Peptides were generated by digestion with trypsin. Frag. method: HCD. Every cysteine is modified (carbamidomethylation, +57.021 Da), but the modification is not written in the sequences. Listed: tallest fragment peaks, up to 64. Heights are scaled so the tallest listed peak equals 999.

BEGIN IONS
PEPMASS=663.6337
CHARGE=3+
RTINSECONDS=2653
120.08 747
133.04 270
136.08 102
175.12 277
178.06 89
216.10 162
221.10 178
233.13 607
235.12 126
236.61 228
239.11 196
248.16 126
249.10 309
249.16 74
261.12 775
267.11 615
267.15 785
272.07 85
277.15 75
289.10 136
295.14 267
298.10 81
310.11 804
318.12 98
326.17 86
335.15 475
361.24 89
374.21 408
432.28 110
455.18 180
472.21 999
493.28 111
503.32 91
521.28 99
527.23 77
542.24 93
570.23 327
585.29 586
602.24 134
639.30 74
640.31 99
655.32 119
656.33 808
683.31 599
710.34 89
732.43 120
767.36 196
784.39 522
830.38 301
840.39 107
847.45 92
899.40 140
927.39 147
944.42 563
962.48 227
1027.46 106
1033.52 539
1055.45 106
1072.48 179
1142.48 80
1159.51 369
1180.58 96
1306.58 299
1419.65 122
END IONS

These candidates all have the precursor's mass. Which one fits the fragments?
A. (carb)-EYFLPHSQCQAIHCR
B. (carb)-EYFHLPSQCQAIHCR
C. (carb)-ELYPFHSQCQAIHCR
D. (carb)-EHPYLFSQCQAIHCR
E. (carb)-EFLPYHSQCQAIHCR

Pick D, (carb)-EHPYLFSQCQAIHCR. For the b and y ions, the match counts are 11 for A, 11 for B, 11 for C, 18 for D and 11 for E.

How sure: firm
Assignments:
m/z 175.12: y1
m/z 335.15: y2
m/z 472.21: y3
m/z 236.61: y3^2
m/z 585.29: y4
m/z 656.33: y5
m/z 784.39: y6
m/z 944.42: y7
m/z 1072.48: y8
m/z 1159.51: y9
m/z 1306.58: y10
m/z 1419.65: y11
m/z 710.34: y11^2
m/z 840.39: y13^2
m/z 310.11: b2
m/z 570.23: b4
m/z 683.31: b5
m/z 830.38: b6
m/z 318.12: y2-NH3
m/z 455.18: y3-NH3
m/z 639.30: y5-NH3
m/z 767.36: y6-NH3
m/z 927.39: y7-NH3
m/z 1055.45: y8-NH3
m/z 1142.48: y9-NH3
m/z 899.40: b7-H2O
m/z 1027.46: b8-H2O
m/z 542.24: a4
m/z 655.32: a5
m/z 216.10: SQ internal
m/z 233.13: PY-CO internal
m/z 235.12: HP internal
m/z 249.16: YL-CO internal
m/z 261.12: PY internal
m/z 277.15: YL internal
m/z 289.10: QC internal
m/z 298.10: HC internal
m/z 374.21: PYL internal
m/z 521.28: PYLF internal
m/z 120.08: imm F
m/z 133.04: imm C(cam)
m/z 136.08: imm Y